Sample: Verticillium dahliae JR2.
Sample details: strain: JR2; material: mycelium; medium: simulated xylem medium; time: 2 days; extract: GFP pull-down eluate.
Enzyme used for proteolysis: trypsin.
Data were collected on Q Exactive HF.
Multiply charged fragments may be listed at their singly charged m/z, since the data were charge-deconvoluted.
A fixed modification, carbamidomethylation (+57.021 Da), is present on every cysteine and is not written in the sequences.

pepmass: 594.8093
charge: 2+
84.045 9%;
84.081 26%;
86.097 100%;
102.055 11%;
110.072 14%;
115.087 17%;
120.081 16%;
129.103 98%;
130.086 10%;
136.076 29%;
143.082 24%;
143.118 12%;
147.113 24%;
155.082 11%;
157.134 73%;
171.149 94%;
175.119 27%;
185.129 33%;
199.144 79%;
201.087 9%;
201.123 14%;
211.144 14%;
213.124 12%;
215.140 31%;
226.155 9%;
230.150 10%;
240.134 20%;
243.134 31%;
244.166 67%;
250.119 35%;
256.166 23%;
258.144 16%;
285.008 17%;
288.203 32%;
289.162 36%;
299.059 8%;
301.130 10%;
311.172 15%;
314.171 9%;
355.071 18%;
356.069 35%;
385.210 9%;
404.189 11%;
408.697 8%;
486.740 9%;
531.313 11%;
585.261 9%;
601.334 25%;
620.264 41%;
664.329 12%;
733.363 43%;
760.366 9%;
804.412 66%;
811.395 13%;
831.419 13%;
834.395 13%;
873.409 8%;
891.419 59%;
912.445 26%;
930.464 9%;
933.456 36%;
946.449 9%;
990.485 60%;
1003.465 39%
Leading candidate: AALEASDSSLPK [very high, 99%]
Modified residues: none
Monoisotopic mass: 1187.6034 Da
Matched intensity: 32%
Cleavages seen: 6 of 11
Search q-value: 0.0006
Assignments: 84.045 [imm(E-H2O)], 84.081 [imm(K-NH3)], 86.097 [imm(L/I)], 102.055 [imm(E)], 115.087 [a2], 129.103 [y1-H2O], 130.086 [y1-NH3], 143.082 [b2], 147.113 [y1], 226.155 [y2-H2O], 244.166 [y2], 256.166 [b3], 314.171 [ALE internal], 385.210 [b4], 531.313 [y5], 804.412 [y8], 933.456 [y9]